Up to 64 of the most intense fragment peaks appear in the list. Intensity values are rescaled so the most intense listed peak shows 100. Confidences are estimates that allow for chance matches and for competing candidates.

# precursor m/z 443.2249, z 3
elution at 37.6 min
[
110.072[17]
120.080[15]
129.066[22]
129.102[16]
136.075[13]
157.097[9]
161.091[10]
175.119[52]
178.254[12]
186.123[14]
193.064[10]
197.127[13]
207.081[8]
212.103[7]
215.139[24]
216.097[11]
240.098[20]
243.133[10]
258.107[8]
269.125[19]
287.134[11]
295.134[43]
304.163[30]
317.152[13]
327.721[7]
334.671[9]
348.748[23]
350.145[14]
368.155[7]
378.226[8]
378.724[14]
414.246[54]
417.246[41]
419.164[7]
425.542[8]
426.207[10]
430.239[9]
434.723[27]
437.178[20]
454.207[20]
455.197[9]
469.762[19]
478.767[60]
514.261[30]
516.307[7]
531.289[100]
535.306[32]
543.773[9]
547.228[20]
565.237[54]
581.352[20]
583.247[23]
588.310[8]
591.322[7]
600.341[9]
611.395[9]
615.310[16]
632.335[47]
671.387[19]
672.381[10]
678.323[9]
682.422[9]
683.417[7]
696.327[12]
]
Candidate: ETHSQLTNLER
How sure: high, 99%
Alternative assignments: none close
Formula: C54H90N18O21
Theoretical neutral mass: 1326.6528 Da
Mass error: +0.1 ppm
Intensity explained: 41%
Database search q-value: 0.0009
Measured neutral mass: 1326.653 Da
Residues the ladder does not order: E1-H3
Identified fragments: 110.072 is imm H, 175.119 is y1, 287.134 is y2-NH3, 304.163 is y2, 350.145 is b3-H2O, 368.155 is b3, 417.246 is y3, 437.178 is b4-H2O, 454.207 is int. THSQ, 455.197 is b4, 514.261 is y4-NH3, 531.289 is y4, 565.237 is b5-H2O, 583.247 is b5, 615.310 is y5-NH3, 632.335 is y5, 678.323 is b6-H2O, 696.327 is b6

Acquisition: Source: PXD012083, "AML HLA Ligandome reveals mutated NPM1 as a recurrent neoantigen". This one is from Homo sapiens. Conditions of this sample: clinical group: acute myeloid leukemia; extract: HLA-bound peptides (immunoprecipitation). A protease was not used on the sample before the peptides were measured. MS2 fragmentation method: HCD.